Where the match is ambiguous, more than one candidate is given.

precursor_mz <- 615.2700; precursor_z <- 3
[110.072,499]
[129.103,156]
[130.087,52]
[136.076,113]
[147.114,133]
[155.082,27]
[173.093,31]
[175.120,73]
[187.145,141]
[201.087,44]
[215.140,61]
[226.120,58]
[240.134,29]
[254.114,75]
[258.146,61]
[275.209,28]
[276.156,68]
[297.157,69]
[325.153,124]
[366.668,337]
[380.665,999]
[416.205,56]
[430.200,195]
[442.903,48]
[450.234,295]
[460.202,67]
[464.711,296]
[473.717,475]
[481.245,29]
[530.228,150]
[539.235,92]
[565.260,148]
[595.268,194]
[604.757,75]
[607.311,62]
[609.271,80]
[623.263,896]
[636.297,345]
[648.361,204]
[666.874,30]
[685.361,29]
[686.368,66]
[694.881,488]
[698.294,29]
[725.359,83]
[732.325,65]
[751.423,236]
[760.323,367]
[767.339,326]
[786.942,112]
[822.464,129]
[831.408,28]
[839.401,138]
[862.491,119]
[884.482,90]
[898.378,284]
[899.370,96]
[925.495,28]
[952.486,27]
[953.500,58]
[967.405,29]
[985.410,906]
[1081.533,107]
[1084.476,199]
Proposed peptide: RDMGYHVSMMADSTSR (very high)
Modifications: none
Calculated mass: 1842.7811 Da
Mass error: +3.8 ppm
Explained intensity: 65%
Organism: Homo sapiens
Order taken from the database: R1-G4, S13-S15
Identified fragments:
imm(H) 110.072
imm(Y) 136.076
y1 175.120
b6++ 380.665
b7++ 430.200
y4 450.234
b4 460.202
b8-H2O++ 464.711
b8++ 473.717
b9-H2O++ 530.228
b9++ 539.235
y5 565.260
a5 595.268
b10++ 604.757
precursor-H2O+++ 609.271
b5 623.263
y6 636.297
a6 732.325
b6 760.323
y7 767.339
y8 898.378
y9-H2O 967.405
y9 985.410
y10 1084.476

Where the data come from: Species of origin: Homo sapiens. Fragmentation used: HCD.